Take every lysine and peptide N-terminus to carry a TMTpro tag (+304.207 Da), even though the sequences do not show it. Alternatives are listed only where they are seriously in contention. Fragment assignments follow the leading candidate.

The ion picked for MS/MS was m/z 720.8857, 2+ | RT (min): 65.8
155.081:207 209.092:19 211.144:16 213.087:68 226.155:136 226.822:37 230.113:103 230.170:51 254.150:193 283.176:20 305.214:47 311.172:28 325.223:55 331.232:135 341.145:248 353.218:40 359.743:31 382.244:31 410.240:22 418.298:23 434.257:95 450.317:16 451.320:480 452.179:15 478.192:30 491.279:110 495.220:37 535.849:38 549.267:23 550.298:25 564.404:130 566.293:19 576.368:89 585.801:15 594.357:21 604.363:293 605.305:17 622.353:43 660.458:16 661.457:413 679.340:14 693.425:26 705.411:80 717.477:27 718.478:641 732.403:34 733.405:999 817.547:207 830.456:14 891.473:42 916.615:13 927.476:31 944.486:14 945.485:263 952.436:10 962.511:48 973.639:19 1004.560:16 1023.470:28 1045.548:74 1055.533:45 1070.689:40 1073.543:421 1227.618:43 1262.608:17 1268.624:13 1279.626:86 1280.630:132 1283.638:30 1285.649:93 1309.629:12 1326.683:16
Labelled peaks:
550.298,y4
679.340,y5 +E
952.436,y8 +SGE
1023.470,y9 +A
418.298,b1 +L
576.368,b3 +AS
891.473,b6 +GEE
1004.560,b7 +I
305.214,intact tag
Matches:
1) LASGEEIFDR [0.90]
Modified residues: only the fixed ones
Monoisotopic mass: 1439.7581 Da
Mass error: -0.9 ppm
Intensity explained: 4%
Backbone bonds with an ion: 6 of 9
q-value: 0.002
Species: Bdellovibrio bacteriovorus

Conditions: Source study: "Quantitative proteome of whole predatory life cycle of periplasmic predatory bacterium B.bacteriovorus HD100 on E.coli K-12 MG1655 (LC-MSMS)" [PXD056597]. The analysed material came from Bdellovibrio bacteriovorus HD100. Sample conditions: strain: HD100 and K-12 MG1655; material: cell pellet; genotype: wild type; medium: Ca/HEPES buffer. Protease for the digest: trypsin. Data acquired on Orbitrap Fusion Lumos.